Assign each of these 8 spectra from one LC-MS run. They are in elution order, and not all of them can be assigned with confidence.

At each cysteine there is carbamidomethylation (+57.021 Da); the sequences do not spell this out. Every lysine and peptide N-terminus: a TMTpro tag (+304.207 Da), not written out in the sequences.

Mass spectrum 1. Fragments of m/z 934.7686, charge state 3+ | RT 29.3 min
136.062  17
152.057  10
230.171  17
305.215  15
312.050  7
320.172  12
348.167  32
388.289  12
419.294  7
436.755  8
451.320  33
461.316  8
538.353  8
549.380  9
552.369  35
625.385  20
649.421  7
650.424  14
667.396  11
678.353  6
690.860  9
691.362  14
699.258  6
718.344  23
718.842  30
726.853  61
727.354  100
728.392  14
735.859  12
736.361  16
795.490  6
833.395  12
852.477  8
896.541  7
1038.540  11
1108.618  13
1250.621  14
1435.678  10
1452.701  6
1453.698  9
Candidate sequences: {"RAS(+79.97)RDSFCADPDGEGQDTK picked at isotope +2": 0.85, "RASRDS(+79.97)FCADPDGEGQDTK picked at isotope +2": 0.10}
Taxon: Mus musculus
Marked peaks, taking the likeliest candidate: 305.22 intact tag; 436.76 b(5)-H3PO4^2+; 451.32 y(1); 461.32 b(1); 552.37 y(2); 667.40 y(3); 718.84 y(11)^2+; 726.85 b(10)-H3PO4^2+; 727.35 b(10)-H3PO4^2+ iso1; 852.48 y(5); 1038.54 y(7); 1250.62 y(9); 1452.70 b(10)-H3PO4; 1453.70 b(10)-H3PO4 iso1

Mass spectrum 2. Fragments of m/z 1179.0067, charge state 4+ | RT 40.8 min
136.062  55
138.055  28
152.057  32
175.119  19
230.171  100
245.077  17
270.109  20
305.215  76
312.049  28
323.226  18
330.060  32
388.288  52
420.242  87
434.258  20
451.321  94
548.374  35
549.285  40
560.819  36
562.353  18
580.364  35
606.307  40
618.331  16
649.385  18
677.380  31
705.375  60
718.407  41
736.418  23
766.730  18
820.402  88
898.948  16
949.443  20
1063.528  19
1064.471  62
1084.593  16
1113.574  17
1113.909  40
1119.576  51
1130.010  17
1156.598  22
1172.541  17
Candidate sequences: {"DEGVDEDNEEEDEDM(+15.99)EDKEENEEDREVSS(+79.97)EK picked at isotope +2": 0.85, "DEGVDEDNEEEDEDM(+15.99)EDKEENEEDREVS(+79.97)SEK picked at isotope +2": 0.05}
Taxon: Mus musculus
Marked peaks, taking the likeliest candidate: 245.08 internal-DE; 305.22 intact tag; 420.24 b(1); 451.32 y(1); 549.29 b(2); 560.82 y(7)-H3PO4^2+; 562.35 y(2)-H2O; 580.36 y(2); 606.31 b(3); 618.33 y(8)-H3PO4^2+; 649.39 y(3)-H3PO4; 677.38 a(4); 705.38 b(4); 736.42 y(4)-H3PO4; 820.40 b(5); 949.44 b(6); 1064.47 b(7)

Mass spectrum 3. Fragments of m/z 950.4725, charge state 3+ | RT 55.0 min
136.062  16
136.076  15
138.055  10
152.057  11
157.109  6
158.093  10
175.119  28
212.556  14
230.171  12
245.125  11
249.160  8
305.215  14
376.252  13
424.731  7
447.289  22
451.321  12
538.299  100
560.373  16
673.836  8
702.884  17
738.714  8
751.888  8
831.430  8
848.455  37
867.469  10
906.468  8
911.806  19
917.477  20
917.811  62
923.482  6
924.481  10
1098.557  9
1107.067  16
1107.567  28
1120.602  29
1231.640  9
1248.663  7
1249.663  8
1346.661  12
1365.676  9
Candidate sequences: {"GNRTDGS(+79.97)ISGDRQPVTVADYISR picked at isotope +1": 0.55, "GNRTDGSIS(+79.97)GDRQPVTVADYISR picked at isotope +1": 0.35}
Taxon: Mus musculus
Marked peaks, taking the likeliest candidate: 136.08 imm Y; 157.11 y(1)-H2O; 158.09 y(1)-NH3; 175.12 y(1); 245.13 y(2)-NH3; 305.22 intact tag; 424.73 b(5)^2+; 538.30 y(4); 673.84 b(11)-H3PO4^2+; 702.88 y(12)^2+; 751.89 b(12)-H3PO4^2+; 831.43 b(5)-NH3; 848.46 b(5); 906.47 y(8)-H2O; 917.48 p-H3PO4^3+; 917.81 p-H3PO4^3+ iso1; 923.48 y(17)-H3PO4^2+; 924.48 y(8); 1107.07 b(19)-H3PO4^2+; 1107.57 b(19)-H3PO4^2+ iso1; 1120.60 y(10); 1231.64 b(10)-H3PO4; 1248.66 y(11); 1249.66 y(11) iso1; 1346.66 b(11)-H3PO4

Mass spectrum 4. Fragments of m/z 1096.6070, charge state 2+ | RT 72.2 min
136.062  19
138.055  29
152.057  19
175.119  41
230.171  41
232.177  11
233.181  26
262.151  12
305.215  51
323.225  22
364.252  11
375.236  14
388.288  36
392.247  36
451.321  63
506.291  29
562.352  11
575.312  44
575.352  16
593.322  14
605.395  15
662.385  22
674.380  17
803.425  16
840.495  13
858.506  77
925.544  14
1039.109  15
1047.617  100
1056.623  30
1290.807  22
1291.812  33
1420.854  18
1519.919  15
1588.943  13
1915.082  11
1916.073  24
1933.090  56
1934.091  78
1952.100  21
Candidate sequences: {"SNS(+79.97)VEKPVSSLLSR picked at isotope +1": 0.99}
Taxon: Mus musculus
Marked peaks: 175.12 y(1); 262.15 y(2); 305.22 intact tag; 364.25 a(1); 375.24 y(3); 392.25 b(1); 506.29 b(2); 575.31 b(3)-H3PO4; 575.35 y(5); 662.39 y(6); 674.38 b(4)-H3PO4; 803.43 b(5)-H3PO4; 840.50 y(8)-H2O; 858.51 y(8); 1290.81 y(9); 1291.81 y(9) iso1

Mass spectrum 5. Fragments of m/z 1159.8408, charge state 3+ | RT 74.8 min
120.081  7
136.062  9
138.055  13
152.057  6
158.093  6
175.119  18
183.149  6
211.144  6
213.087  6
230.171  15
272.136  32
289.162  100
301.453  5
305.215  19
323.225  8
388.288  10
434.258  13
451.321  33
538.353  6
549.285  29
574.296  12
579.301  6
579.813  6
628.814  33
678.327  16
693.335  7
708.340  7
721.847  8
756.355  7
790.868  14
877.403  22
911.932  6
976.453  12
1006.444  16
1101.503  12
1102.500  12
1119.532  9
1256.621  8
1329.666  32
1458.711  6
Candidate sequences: {"EDEIRGHDEGS(+79.97)S(+79.97)LEEPLIESSEVADNR picked at isotope +1": 0.99}
Taxon: Mus musculus
Marked peaks: 158.09 y(1)-NH3; 175.12 y(1); 183.15 internal-PL-CO; 211.14 internal-PL; 272.14 y(2)-NH3; 289.16 y(2); 305.22 intact tag; 434.26 b(1); 549.29 b(2); 574.30 y(5); 628.81 b(8)^2+; 678.33 b(3); 693.34 b(9)^2+; 721.85 b(10)^2+; 756.36 b(11)-H3PO4^2+; 877.40 y(8); 1006.44 y(9); 1102.50 y(10)-NH3; 1119.53 y(10); 1256.62 b(8); 1329.67 y(12); 1458.71 y(13)

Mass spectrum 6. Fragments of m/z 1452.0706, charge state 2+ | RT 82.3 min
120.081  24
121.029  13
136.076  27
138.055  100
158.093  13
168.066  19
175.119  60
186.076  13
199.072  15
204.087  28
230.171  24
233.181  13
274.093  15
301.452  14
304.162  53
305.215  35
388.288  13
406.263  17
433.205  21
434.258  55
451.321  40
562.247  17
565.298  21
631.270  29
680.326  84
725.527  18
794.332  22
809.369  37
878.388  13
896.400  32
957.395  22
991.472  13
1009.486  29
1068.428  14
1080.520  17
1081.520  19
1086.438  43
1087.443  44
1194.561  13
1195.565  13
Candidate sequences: {"EMDESLANLS(+79.97)EDEYYS(+79.97)EEER picked at isotope +1": 0.99}
Taxon: Mus musculus
Marked peaks: 136.08 imm Y; 158.09 y(1)-NH3; 175.12 y(1); 304.16 y(2); 305.22 intact tag; 406.26 a(1); 433.21 y(3); 434.26 b(1); 562.25 y(4); 565.30 b(2); 631.27 y(5)-H3PO4; 680.33 b(3); 794.33 y(6)-H3PO4; 809.37 b(4); 878.39 b(5)-H2O; 896.40 b(5); 957.40 y(7)-H3PO4; 991.47 b(6)-H2O; 1009.49 b(6); 1080.52 b(7); 1081.52 b(7) iso1; 1086.44 y(8)-H3PO4; 1087.44 y(8)-H3PO4 iso1; 1194.56 b(8); 1195.57 b(8) iso1

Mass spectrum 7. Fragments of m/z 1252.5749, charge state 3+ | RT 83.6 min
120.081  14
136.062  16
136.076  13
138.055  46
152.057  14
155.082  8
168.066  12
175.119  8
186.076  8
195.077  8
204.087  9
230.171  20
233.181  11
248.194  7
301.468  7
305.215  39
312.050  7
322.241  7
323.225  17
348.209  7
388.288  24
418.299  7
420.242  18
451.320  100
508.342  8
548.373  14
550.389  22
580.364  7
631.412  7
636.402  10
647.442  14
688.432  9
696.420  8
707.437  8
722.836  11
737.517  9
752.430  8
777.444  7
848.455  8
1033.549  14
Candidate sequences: no peptide assigned

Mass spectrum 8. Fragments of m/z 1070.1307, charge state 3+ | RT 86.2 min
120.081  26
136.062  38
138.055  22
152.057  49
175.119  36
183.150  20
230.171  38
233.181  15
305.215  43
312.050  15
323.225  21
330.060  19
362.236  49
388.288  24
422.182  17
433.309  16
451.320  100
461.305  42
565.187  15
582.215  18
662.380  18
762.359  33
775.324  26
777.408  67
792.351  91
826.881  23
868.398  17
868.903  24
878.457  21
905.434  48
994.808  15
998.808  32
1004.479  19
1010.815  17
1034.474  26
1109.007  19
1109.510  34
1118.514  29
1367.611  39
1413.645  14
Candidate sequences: {"GVSNDTS(+79.97)SLET(+79.97)ERGFEELPLCSCR picked at isotope +1": 0.55, "GVSNDTSS(+79.97)LET(+79.97)ERGFEELPLCSCR picked at isotope +1": 0.30, "GVSNDTS(+79.97)S(+79.97)LETERGFEELPLCSCR picked at isotope +1": 0.10}
Taxon: Mus musculus
Marked peaks, taking the likeliest candidate: 120.08 imm F; 175.12 y(1); 305.22 intact tag; 362.24 b(1); 422.18 y(3); 433.31 a(2); 461.31 b(2); 565.19 y(4)-NH3; 582.22 y(4); 662.38 b(4); 762.36 y(12)^2+; 775.32 y(6)-NH3; 777.41 b(5); 792.35 y(6); 826.88 y(13)^2+; 868.40 y(14)-H3PO4^2+; 868.90 y(14)-H3PO4^2+ iso1; 878.46 b(6); 905.43 y(7); 1034.47 y(8); 1367.61 y(11)

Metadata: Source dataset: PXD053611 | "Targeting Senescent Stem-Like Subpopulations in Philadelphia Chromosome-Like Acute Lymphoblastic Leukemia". Sample from Mus musculus. The study looks for mechanisms of therapeutic escape in CRLF2-rearranged Ph-like acute lymphoblastic leukemia patient-derived xenografts treated in vivo with the JAK inhibitor ruxolitinib. Leukemia cells harvested at five treatment timepoints from two xenograft models were combined in one TMT16 phosphoproteomics pool. The pool was fractionated, and each run is one fraction. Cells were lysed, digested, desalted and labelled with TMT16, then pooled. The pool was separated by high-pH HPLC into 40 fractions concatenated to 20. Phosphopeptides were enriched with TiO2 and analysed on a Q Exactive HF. The sample: run type: fraction series; material: leukemia cells from xenograft; health: CRLF2-rearranged Ph-like B-cell acute lymphoblastic leukemia; treatment: ruxolitinib in vivo; extract: TiO2 phosphopeptide enrichment; mixed channels: ruxolitinib 0, 3, 7, 28, 56 days in two xenograft models; fraction: 3. The sample was digested using trypsin. The measurements used Q Exactive HF as the mass spectrometer and HCD for fragmentation.